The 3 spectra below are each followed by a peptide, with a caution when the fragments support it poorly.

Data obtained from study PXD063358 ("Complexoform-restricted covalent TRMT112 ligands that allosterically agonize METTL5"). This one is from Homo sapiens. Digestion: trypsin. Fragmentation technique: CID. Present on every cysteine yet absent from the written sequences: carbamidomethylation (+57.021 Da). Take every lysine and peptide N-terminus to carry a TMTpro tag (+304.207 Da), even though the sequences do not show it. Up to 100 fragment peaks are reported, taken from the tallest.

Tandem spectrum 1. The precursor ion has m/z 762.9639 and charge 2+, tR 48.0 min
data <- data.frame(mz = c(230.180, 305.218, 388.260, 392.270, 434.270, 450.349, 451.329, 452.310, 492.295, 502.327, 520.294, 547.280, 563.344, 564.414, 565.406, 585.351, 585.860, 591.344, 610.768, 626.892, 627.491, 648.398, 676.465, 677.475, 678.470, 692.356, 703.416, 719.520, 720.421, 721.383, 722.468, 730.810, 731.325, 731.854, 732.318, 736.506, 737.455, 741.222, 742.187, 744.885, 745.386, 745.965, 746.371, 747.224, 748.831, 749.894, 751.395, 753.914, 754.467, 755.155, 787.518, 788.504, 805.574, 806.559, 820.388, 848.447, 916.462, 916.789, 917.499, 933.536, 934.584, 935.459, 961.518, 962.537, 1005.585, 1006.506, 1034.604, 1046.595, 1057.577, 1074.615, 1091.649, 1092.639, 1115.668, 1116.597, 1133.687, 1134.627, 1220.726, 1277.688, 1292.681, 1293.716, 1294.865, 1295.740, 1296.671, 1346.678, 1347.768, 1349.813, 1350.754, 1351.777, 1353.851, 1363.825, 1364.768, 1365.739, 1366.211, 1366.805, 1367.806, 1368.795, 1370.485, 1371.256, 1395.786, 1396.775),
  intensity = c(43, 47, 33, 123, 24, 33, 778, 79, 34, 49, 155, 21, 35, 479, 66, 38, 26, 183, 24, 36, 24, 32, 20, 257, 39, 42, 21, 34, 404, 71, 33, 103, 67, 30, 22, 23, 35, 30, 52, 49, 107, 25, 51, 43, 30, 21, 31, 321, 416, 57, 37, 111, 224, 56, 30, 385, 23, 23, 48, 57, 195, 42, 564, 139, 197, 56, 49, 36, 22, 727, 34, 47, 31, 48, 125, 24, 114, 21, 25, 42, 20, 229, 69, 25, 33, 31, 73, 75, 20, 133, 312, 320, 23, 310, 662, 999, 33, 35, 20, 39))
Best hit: SQAEQLLK
Probability correct: 99%
Annotation: 451.33 [y1], 1074.62 [b7], 961.52 [b6], 564.41 [y2], 754.47 [prec-NH3++], 848.45 [b5], 677.48 [y3], 805.57 [y4], 934.58 [y5], 591.34 [b3], 520.29 [b2], 962.54 [b6 13C], 1133.69 [y7], 788.50 [y4-NH3], 933.54 [a6], 305.22 [intact tag], 678.47 [y3 13C], 563.34 [a3], 492.30 [a2], 1115.67 [y7-H2O], 1057.58 [b7-NH3]

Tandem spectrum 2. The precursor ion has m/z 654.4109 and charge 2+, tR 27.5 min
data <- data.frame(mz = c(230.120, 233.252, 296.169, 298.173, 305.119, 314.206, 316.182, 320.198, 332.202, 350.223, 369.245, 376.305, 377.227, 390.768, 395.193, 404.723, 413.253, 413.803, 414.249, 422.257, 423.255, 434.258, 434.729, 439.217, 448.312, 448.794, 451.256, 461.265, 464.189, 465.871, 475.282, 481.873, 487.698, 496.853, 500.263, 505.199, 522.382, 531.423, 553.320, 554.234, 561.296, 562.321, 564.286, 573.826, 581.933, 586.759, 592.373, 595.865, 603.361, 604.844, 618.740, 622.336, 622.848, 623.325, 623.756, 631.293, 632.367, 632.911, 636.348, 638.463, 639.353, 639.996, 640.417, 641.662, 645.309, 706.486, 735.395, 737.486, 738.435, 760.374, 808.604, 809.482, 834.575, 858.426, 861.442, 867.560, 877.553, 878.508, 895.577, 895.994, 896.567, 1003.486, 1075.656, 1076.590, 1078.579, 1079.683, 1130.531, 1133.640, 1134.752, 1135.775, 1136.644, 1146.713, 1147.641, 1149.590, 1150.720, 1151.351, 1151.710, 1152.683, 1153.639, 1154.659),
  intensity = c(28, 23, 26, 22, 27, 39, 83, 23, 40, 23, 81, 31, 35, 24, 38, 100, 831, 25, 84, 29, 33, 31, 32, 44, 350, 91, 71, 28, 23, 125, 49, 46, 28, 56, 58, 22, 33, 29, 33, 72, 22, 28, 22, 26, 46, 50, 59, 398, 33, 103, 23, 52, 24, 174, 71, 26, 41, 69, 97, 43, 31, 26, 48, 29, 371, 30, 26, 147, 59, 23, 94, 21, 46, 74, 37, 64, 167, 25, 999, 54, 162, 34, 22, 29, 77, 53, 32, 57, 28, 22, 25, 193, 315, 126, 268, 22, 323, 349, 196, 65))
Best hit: KASPPTV
Probability correct: 98%
Annotation: 895.58 [b3], 595.87 [b6++], 877.55 [b3-H2O], 896.57 [b3 13C], 316.18 [y3], 867.56 [a3], 500.26 [y5], 298.17 [y3-H2O]

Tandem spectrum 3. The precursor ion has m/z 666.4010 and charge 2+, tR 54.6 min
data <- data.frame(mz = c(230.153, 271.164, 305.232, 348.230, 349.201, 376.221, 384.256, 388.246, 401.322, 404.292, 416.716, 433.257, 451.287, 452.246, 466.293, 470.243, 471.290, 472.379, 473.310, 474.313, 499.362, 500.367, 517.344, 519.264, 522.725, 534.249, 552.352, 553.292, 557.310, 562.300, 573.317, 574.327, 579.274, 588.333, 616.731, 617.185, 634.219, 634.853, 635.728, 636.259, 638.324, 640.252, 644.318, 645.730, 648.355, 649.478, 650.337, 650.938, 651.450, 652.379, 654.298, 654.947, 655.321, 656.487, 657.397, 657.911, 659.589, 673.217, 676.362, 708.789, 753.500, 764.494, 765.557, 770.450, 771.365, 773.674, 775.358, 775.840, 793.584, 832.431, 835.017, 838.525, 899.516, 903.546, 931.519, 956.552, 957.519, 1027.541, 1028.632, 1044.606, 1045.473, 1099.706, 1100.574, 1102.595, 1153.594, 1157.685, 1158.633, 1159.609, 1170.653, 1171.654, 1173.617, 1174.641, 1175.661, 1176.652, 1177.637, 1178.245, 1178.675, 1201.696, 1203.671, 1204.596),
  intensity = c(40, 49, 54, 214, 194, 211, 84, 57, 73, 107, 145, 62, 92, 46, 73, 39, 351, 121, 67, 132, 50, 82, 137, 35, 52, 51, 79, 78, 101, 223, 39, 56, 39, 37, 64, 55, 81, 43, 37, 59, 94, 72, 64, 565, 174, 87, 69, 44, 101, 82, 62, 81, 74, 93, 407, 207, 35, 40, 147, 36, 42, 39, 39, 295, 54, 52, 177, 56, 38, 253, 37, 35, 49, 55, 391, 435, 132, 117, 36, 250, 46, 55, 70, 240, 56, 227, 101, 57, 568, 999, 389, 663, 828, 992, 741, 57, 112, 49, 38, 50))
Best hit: AVSSANPLLR
Probability correct: 75%
Annotation: 956.55 [y9], 657.40 [prec-H2O++], 931.52 [b7], 770.45 [y7], 1044.61 [b8], 1157.69 [b9], 384.26 [y3-NH3]